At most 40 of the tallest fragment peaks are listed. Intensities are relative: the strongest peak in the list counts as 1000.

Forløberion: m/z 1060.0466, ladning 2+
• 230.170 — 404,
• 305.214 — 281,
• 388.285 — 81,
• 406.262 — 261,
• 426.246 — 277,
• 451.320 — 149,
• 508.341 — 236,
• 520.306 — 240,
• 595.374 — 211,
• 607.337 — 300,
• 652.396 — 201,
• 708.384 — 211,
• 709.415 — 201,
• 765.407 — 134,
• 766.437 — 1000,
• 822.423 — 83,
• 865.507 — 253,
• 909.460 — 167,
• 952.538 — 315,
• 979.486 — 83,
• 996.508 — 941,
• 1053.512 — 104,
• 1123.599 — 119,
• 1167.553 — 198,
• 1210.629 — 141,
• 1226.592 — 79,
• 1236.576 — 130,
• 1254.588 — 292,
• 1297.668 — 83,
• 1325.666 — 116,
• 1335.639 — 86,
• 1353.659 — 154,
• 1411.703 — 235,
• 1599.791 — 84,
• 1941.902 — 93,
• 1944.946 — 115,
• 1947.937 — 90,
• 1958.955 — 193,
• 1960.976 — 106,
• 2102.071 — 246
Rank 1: [+304.2071]-TNSTGGSSGNSVGGGSGK[+304.2071] (0.99)
Modifications: a TMTpro tag on the N-terminus and a TMTpro tag on K18 | Chemical formula: C72[13C]14H145N23[15N]4O34 | Calculated mass: 2118.0798 Da | Error: -0.6 ppm | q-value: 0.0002 | Protein match: ELKS/Rab6-interacting/CAST family member 1 (Erc1, Q99MI1) | Protein positions: 35-52 | Observed mass: 2118.079 Da
Fragment assignments:
305.214 → whole tag
406.262 → b1
451.320 → y1
508.341 → y2
520.306 → b2
595.374 → y3
607.337 → b3
652.396 → y4
708.384 → b4
709.415 → y5
765.407 → b5
766.437 → y6
822.423 → b6
865.507 → y7
909.460 → b7
952.538 → y8
1053.512 → b9
1123.599 → y10
1167.553 → b10
1210.629 → y11
1226.592 → a11
1236.576 → b11-H2O
1254.588 → b11
1297.668 → y12
1325.666 → a12
1335.639 → b12-H2O
1353.659 → b12
1411.703 → y14
1599.791 → y16

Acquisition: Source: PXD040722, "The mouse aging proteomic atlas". This one is from Mus musculus. Recorded for this sample: strain: C57BL/6J; genotype: wild type; mixed in run: ages 6, 15, 24 and 30 months. Proteolysis was carried out with trypsin. Mass spectrometer: Orbitrap Fusion Lumos.